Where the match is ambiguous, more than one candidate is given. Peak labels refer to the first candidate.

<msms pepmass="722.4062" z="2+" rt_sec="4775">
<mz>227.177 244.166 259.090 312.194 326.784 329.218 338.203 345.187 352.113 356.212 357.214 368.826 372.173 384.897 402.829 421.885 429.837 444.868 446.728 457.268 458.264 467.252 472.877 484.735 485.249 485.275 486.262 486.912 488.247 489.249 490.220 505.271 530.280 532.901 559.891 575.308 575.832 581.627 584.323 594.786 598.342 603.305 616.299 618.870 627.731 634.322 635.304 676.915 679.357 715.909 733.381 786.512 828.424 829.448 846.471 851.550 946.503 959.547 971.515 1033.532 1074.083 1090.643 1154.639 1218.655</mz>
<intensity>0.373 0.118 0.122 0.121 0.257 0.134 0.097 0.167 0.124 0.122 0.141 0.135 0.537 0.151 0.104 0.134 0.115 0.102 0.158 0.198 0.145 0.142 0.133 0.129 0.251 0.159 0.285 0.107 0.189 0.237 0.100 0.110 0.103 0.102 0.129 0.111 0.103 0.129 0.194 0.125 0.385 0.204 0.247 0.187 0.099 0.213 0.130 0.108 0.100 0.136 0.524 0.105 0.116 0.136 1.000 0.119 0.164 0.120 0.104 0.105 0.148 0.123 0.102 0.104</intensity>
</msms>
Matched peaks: y2 = 244.166, y4 = 505.271, y5 = 634.322, y6 = 733.381, y7 = 846.471, y8 = 959.547, b2 = 227.177, b3 = 356.212, b5 = 598.342, y4-17 = 488.247, y5-18 = 616.299, y7-17 = 829.448, b3-18 = 338.203, b4-18 = 467.252, int(LEE) = 372.173
Top hit: ILEEIIVENFPK
Match confidence: medium
Other contenders: ILEEILVENFPK [very low]
I/L variants: identical fragment masses.

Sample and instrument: The sample analysed here came from Bos taurus. The proteins underwent trypsin digestion. The instrument used was timsTOF Pro.